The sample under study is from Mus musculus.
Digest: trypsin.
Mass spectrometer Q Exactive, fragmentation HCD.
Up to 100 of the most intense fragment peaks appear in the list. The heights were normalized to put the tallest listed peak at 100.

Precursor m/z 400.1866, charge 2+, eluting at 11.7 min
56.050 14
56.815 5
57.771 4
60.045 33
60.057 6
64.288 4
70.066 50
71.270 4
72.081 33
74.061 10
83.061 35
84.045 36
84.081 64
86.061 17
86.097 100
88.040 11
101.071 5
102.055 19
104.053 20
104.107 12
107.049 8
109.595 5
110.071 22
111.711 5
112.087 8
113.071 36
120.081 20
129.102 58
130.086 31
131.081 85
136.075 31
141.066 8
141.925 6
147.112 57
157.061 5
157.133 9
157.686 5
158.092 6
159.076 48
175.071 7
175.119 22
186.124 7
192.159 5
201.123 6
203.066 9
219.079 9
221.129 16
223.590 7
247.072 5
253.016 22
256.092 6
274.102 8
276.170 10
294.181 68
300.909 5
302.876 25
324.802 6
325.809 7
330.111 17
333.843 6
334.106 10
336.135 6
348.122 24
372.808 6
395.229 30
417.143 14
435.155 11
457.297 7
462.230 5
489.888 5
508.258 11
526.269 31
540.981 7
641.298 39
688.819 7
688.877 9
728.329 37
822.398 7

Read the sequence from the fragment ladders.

The 2+ precursor at m/z 400.1866 corresponds to a neutral mass of 798.359 Da.

y ladder (C-terminus first), start = water + proton (19.018):
y1 147.112: +128.094 = K
y2 294.181: +147.069 = F
y3 395.229: +101.048 = T
y4 526.269: +131.040 = M
y5 641.298: +115.029 = D
y6 728.329: +87.031 = S
Spacing between the final y ion and MH+: 71.04 = A

The b series goes from the N-terminus, and its starting value is a proton (1.007):
b2 159.076: +158.069 = maybe A + S, or G + T; order not shown
b3 274.102: +115.026 = D

The spectrum matches ASDMTFK, whose calculated mass is 798.358 Da.

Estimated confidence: 0.99
Ions assigned:
m/z 147.112: y1
m/z 294.181: y2
m/z 395.229: y3
m/z 526.269: y4
m/z 641.298: y5
m/z 728.329: y6
m/z 159.076: b2
m/z 274.102: b3
m/z 129.102: y1-H2O
m/z 130.086: y1-NH3
m/z 276.170: y2-H2O
m/z 508.258: y4-H2O
m/z 141.066: b2-H2O
m/z 256.092: b3-H2O
m/z 131.081: a2
m/z 330.111: internal-DMT-H2O
m/z 334.106: internal-SDM
m/z 348.122: internal-DMT
m/z 435.155: internal-SDMT
m/z 60.045: immonium S
m/z 74.061: immonium T
m/z 84.081: immonium K-NH3
m/z 88.040: immonium D
m/z 104.053: immonium M
m/z 120.081: immonium F